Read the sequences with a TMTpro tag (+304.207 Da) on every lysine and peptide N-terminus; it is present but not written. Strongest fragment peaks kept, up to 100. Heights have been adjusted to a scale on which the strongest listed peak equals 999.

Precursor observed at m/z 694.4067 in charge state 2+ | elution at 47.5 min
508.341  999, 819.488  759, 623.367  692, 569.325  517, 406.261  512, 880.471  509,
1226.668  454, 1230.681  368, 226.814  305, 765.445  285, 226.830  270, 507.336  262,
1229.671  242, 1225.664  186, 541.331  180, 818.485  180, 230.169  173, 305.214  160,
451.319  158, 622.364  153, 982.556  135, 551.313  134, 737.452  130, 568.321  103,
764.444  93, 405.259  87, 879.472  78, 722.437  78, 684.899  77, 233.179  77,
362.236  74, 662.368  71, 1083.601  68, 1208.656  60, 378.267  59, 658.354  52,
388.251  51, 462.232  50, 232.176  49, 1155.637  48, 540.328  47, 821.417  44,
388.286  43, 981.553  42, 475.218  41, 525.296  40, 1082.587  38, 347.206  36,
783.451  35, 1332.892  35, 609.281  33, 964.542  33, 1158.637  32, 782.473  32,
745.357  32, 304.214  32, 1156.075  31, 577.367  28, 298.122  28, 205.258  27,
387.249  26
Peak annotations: y(2) at 508.341, y(5) at 819.488, y(3) at 623.367, b(2) at 569.325, b(1) at 406.261, b(5) at 880.471, b(4) at 765.445, a(2) at 541.331, tag ion at 305.214, y(1) at 451.319, y(6) at 982.556, b(2)-H2O at 551.313, a(4) at 737.452, y(4) at 722.437, a(1) at 378.267, internal-YPVN(+0.98) at 475.218
ID: TYPVN(+0.98)GK, very strong, 99%
Formula: C51[13C]14H104N10[15N]4O18; Precursor error: -1.1 ppm; Intensity explained: 55%; Bond coverage: 6 of 6; Observed mass: 1386.799 Da; Order taken from the database: none

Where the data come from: Proteins were proteolysed with trypsin. Instrument for these spectra: Orbitrap Fusion Lumos.